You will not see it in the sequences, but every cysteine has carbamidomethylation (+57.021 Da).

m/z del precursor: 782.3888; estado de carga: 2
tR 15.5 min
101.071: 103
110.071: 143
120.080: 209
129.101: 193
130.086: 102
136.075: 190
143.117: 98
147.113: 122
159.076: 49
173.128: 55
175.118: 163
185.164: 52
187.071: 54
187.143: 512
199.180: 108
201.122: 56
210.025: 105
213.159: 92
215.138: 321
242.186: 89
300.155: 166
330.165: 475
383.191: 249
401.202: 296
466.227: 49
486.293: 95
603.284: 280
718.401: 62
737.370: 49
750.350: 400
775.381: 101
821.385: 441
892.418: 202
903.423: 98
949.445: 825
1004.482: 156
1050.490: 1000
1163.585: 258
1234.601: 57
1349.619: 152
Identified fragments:
175.118,y1+ +R
603.284,y6+
750.350,y7+ +F
821.385,y8+ +A
892.418,y9+ +A
949.445,y10+ +G
1050.490,y11+ +T
1163.585,y12+ +L
1234.601,y13+ +A
215.138,b2+ +TL
330.165,b3+ +D
401.202,b4+ +A
466.227,y10-H2O++
383.191,b4-H2O+
187.143,a2+
159.076,internal TG
187.071,internal DA
300.155,internal LDA
101.071,immonium Q
120.080,immonium F
Match: TLDALTGAAFGAS[Formyl]GQR
Confidence: 0.80
Precursor neutral mass: 1562.763 Da

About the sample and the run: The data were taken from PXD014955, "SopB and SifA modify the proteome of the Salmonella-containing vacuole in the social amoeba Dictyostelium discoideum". The study covers Dictyostelium discoideum and Salmonella enterica subsp. enterica serovar Typhimurium str. 14028S. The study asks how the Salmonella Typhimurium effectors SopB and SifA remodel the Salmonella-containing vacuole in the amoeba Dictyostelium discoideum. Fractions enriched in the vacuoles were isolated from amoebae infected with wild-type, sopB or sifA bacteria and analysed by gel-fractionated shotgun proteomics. The sample was digested using trypsin. Instrument: Q Exactive, HCD.